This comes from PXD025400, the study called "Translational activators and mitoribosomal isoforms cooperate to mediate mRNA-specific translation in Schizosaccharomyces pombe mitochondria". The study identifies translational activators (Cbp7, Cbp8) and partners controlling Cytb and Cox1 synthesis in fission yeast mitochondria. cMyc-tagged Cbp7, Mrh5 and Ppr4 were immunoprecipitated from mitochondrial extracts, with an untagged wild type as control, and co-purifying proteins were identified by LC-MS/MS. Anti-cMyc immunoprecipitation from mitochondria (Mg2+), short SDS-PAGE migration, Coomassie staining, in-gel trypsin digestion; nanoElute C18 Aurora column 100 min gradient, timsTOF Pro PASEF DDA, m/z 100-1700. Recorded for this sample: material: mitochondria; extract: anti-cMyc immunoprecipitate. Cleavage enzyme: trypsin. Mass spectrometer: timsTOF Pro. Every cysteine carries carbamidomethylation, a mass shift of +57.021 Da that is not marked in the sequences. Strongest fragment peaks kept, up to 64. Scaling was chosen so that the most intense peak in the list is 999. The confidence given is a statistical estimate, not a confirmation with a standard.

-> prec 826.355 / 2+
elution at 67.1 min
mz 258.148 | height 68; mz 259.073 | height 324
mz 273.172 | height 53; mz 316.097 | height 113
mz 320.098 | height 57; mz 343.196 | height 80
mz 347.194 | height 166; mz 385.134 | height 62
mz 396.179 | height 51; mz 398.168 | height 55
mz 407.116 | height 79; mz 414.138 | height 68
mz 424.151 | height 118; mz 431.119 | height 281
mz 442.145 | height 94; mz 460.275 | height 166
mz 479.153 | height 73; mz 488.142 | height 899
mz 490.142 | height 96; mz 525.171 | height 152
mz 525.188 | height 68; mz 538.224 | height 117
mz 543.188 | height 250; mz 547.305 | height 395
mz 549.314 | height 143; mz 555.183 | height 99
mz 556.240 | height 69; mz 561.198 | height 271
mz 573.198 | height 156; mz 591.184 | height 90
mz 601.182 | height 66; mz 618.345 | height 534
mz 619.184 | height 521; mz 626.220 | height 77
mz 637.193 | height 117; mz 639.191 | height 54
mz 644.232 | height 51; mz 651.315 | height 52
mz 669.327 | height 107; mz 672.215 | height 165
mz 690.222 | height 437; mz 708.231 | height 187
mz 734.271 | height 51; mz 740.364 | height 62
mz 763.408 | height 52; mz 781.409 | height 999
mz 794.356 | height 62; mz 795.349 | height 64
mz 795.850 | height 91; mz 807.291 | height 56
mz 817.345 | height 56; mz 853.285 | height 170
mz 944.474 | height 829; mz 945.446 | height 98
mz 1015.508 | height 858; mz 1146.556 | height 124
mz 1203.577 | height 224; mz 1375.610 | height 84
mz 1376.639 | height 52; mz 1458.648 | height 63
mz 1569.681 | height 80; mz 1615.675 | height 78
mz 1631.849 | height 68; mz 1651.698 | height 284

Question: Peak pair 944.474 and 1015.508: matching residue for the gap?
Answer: The gap comes to 71.034. The residue that fits is alanine (A), residue mass 71.037.

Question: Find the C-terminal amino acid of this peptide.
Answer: Lysine, written K.

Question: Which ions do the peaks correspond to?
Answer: 347.19 [y3 +AEK] | 460.28 [y4 +L] | 547.31 [y5 +S] | 618.35 [y6 +A] | 781.41 [y7 +Y] | 944.47 [y8 +Y] | 1015.51 [y9 +A] | 1146.56 [y10 +M] | 1203.58 [y11 +G] | 1375.61 [y13 +GD] | 637.19 [b6] | 708.23 [b7 +A] | 258.15 [y2-H2O] | 763.41 [y7-H2O] | 1458.65 [y14-CH4SO] | 259.07 [b2-H2O] | 316.10 [b3-H2O] | 385.13 [b4-CH4SO] | 431.12 [b4-H2O] | 488.14 [b5-H2O] | 573.20 [b6-CH4SO] | 619.18 [b6-H2O] | 644.23 [b7-CH4SO] | 690.22 [b7-H2O] | 807.29 [b8-CH4SO] | 853.29 [b8-H2O] | 794.36 [p-CH4SO++] | 817.35 [p-H2O++] | 1651.70 [p] | 343.20 [internal-ASLA] | 398.17 [internal-AYY]

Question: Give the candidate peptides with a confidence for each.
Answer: EM(ox)GDGMAYYASLAEK
How sure: near certain, 99%

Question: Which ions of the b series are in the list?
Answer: b6 and b7.

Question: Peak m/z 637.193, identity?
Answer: You are looking at b6 at m/z 637.193, which corresponds to the first 6 residues (EMGDGM), charge 1+.